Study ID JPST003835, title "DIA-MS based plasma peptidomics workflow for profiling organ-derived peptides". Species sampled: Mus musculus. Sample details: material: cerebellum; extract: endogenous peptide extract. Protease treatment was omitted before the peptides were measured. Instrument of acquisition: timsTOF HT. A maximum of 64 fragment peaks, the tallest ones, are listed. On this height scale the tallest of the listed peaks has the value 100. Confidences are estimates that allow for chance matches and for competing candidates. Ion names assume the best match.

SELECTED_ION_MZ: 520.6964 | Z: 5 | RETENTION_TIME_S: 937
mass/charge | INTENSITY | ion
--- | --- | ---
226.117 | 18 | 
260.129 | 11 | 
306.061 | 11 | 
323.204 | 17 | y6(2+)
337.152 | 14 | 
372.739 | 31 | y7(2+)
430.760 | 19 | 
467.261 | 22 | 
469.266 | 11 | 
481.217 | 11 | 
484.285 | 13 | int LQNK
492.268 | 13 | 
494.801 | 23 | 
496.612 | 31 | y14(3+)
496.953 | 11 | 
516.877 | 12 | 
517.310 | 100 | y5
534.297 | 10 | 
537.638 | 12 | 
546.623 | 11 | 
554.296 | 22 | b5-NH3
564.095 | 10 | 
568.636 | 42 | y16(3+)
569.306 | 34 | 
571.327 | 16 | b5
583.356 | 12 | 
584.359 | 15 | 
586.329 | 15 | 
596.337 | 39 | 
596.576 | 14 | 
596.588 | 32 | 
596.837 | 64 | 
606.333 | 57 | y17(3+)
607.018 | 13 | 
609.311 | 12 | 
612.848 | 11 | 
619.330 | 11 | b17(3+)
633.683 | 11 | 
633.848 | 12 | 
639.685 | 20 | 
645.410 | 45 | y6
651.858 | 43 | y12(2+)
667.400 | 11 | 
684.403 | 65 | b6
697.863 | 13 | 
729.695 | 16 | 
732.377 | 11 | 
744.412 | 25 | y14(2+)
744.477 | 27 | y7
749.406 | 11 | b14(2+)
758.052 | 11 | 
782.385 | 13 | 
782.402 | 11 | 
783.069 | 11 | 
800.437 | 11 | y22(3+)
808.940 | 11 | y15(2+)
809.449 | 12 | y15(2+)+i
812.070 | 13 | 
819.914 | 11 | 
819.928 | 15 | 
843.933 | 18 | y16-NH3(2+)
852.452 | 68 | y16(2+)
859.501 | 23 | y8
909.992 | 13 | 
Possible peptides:
- SLQNKLVISEGKAEDKDVKGRALT, firm, 99%
PTMs: none; Mass error: +4.4 ppm; Protein: Outer kinetochore KNL1 complex subunit ZWINT (Zwint, Q9CQU5); Residues: 223-246; Protein's organism: Mus musculus; Order taken from the database: S1-L2, Q3-K5, G11-K12, A13-E14, D15-K16, G20-T24